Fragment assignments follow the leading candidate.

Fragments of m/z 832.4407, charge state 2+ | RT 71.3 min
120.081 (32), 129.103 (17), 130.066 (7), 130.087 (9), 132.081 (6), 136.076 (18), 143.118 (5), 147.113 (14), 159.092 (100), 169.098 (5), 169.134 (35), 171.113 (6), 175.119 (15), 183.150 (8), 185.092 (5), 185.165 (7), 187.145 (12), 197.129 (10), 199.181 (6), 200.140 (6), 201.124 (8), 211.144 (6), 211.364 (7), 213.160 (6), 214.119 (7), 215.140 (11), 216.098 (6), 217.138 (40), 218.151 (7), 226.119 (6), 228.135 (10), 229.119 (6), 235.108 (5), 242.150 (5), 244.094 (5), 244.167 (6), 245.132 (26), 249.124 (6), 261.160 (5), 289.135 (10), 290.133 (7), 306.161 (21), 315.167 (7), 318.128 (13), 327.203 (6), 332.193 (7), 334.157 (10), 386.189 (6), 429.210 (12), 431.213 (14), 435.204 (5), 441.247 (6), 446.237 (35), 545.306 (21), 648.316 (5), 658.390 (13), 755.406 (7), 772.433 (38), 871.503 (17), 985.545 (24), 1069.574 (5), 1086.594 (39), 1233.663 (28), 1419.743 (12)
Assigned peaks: y_1 = 147.113 | y_2 = 218.151 | y_3 = 332.193 | y_4 = 446.237 | y_5 = 545.306 | y_6 = 658.390 | y_7 = 772.433 | y_8 = 871.503 | y_9 = 985.545 | y_10 = 1086.594 | y_11 = 1233.663 | y_12 = 1419.743 | b_2 = 245.132 | b_3 = 431.213 | y_1-H2O = 129.103 | y_1-NH3 = 130.087 | y_2-H2O = 200.140 | y_2-NH3 = 201.124 | y_3-NH3 = 315.167 | y_4-NH3 = 429.210 | y_7-NH3 = 755.406 | y_10-NH3 = 1069.574 | a_2 = 217.138 | int LV-CO = 185.165 | int LV = 213.160 | int NV = 214.119 | int TN = 216.098 | int NL = 228.135 | int FT = 249.124 | int MW-CO = 290.133 | int WF-CO = 306.161 | int MW = 318.128 | int VNL = 327.203 | int WF = 334.157 | int WFT = 435.204 | int NVNL = 441.247 | imm. F = 120.081 | imm. W = 159.092
Candidate sequences: {"IMWFTNVNLVNNAK": "confident, 99%"}
Mods: none
Precursor error: +7.0 ppm
Bond coverage: 12 of 13
Measured neutral mass: 1662.867 Da
Order not fixed by the main ion series: I1-M2

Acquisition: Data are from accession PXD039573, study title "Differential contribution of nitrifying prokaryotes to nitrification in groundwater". Recorded for this sample: material: groundwater filter biomass (0.2 µm); setting: karstic carbonate rock aquifer groundwater; extract: phenol-chloroform protein extract, in-gel tryptic digest. The enzyme used for digestion was trypsin. The instrument in this experiment was Q Exactive HF; ions were fragmented by HCD.